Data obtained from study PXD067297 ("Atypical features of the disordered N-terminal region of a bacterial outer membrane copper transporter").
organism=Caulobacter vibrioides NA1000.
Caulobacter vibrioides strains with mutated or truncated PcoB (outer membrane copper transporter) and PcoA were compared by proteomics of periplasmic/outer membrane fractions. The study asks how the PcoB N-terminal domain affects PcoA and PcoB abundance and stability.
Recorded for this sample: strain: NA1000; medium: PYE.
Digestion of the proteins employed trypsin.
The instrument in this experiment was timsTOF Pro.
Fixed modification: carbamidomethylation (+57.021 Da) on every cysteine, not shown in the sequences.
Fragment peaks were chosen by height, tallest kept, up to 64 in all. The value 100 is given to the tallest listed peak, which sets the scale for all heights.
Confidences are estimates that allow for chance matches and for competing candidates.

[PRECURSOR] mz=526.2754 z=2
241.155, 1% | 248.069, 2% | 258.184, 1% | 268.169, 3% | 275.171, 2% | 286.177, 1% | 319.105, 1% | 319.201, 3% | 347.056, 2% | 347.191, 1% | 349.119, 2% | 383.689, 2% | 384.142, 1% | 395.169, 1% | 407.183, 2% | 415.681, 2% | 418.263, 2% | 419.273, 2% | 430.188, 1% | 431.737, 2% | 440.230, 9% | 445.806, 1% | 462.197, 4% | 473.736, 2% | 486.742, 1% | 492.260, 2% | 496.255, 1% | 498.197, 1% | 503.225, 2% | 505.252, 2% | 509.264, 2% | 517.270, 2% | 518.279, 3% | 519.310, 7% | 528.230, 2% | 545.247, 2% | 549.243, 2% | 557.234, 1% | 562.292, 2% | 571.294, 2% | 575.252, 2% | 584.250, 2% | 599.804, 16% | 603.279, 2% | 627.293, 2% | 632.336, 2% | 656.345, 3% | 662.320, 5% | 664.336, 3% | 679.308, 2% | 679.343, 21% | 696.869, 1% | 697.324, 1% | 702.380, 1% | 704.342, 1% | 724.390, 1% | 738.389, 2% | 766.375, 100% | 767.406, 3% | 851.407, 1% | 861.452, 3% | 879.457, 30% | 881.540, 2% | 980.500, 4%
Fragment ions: 248.069 is SC internal | 258.184 is a3 | 268.169 is b3-H2O | 286.177 is b3 | 319.201 is y3 | 383.689 is y7++ | 418.263 is y4 | 440.230 is y8++ | 462.197 is TISC internal | 517.270 is precursor-H2O++ | 519.310 is y5 | 662.320 is y6-NH3 | 679.343 is y6 | 766.375 is y7 | 861.452 is y8-H2O | 879.457 is y8 | 980.500 is y9
First choice: ATISCTVTAK
Confidence: confident
Theoretical neutral mass: 1050.5379 Da | Error: -1.6 ppm | Intensity explained: 67% | Cleavages seen: 7 of 9 | Protein's organism: Caulobacter vibrioides | Residues the ladder does not order: T8-K10